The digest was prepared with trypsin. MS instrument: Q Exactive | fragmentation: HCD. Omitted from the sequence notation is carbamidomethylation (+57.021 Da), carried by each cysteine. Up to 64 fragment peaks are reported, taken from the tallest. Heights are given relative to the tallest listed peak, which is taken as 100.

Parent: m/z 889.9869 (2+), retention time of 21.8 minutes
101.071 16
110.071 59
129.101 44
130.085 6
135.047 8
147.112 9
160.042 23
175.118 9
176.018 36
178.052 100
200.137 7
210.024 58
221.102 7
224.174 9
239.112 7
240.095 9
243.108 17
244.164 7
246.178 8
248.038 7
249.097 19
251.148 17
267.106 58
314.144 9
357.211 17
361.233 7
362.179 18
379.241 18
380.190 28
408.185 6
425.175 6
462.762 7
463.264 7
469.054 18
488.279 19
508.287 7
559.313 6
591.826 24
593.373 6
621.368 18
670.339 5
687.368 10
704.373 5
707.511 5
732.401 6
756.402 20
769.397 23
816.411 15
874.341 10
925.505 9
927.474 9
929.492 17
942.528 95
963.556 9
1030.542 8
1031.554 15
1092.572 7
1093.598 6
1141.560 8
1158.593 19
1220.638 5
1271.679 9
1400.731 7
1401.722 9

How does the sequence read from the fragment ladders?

Precursor at m/z 889.9869 and 2+, hence neutral mass 1777.959 Da.

y ladder from the C-terminus, baseline water + proton = 19.018:
y1 147.112: +128.094 = K
y2 246.178: +99.066 = V
y4 488.279: +242.101 = tentatively N + Q, order unknown
y5 559.313: +71.034 = A
y6 687.368: +128.055 = Q
y7 816.411: +129.043 = E
y8 929.492: +113.081 = L/I
y9 1030.542: +101.050 = T
y10 1158.593: +128.051 = Q
y11 1271.679: +113.086 = L/I
y12 1400.731: +129.052 = E
Going from the last y ion to the whole peptide (MH+): 378.24 = a stretch that the mass alone does not identify

Here is the b series, read from the N-terminus and starting from a proton (1.007):
b? 379.241: +378.234 = a stretch that the mass alone does not identify
b? 508.287: +129.046 = E
b? 621.368: +113.081 = L/I
b? 963.556: +342.188 = tentatively R + W, order unknown
b? 1220.638: +257.082 = tentatively C(+57.02) + P, or E + Q, order unknown

That gives [378.234 Da]ELQTLEQA[242.101 Da]VK; these steps do not settle the rest. L stands for leucine or isoleucine, which have the same mass.

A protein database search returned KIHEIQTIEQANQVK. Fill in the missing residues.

378.234: KIH, 378.238 by calculation
242.101: NQ, 242.102 by calculation
Its calculated mass is 1777.969 Da, and the precursor gives 1777.959.

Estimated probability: 99%
Assignments: imm Q 101.07, imm H 110.07, y(1)-H2O 129.10, y(1)-NH3 130.09, y(1) 147.11, b(2)-H2O 224.17, y(2) 246.18, internal-QAN 314.14, y(3)-NH3 357.21, b(3)-H2O 361.23, internal-IHE-H2O 362.18, b(3) 379.24, internal-IHE 380.19, y(4) 488.28, b(4) 508.29, y(5) 559.31, a(5) 593.37, b(5) 621.37, y(6)-NH3 670.34, y(6) 687.37, b(6)-NH3 732.40, y(13)²⁺ 769.40, y(7) 816.41, y(8) 929.49, b(8) 963.56, y(9) 1030.54, b(9) 1092.57, y(10)-NH3 1141.56, y(10) 1158.59, b(10) 1220.64, y(11) 1271.68, y(12) 1400.73